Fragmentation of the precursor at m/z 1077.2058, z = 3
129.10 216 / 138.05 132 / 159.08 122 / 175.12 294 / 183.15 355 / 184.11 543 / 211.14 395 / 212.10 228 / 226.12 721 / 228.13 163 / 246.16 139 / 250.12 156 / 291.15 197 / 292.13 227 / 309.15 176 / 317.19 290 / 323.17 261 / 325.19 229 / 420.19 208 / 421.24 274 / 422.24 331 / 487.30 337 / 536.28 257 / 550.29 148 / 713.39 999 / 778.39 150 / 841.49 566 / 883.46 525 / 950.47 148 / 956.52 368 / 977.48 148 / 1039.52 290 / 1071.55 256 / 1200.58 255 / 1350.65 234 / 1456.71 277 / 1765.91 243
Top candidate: NPPQVQGIDDITGEPLVQQEDDKPEAVAAR
Match probability: 99%
Runners-up: -
Formula: C137H221N39O51 | Error: +1.8 ppm | Matched intensity: 86% | Backbone bonds with an ion: 15 of 29 | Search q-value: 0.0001 | Protein match: Adenylate kinase 4, mitochondrial (Ak4, Q9WUR9) | Species: Mus musculus | Termini: one end was not made by the enzyme | Order taken from the database: N1-P2, Q4-V5, Q6-E14, P15-L16, P24-E25, A26-V27
Fragment assignments: y1 175.12, y2 246.16, y3 317.19, y5 487.30, y7 713.39, y8 841.49, y8^2 421.24, y9 956.52, y10 1071.55, y11 1200.58, y13 1456.71, y14^2 778.39, y16 1765.91, y16^2 883.46, b2 212.10, b3 309.15, b5 536.28, b3-H2O 291.15, b3-NH3 292.13, b4-NH3 420.19, a2 184.11, internal TG 159.08, internal PL-CO 183.15, internal PL 211.14, internal PQ 226.12, internal QV 228.13, internal PPQ 323.17, internal PQV 325.19, internal PPQV 422.24

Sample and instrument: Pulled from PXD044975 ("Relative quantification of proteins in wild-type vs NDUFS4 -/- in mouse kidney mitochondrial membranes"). Organism of origin: Mus musculus. Recorded for this sample: material: kidney mitochondrial membranes; genotype: Ndufs4 knockout (-/-); health: Leigh syndrome model; time: age 4-5 weeks. The peptides come from proteins digested with trypsin. For these measurements the instrument was Q Exactive HF and fragmentation was done by HCD.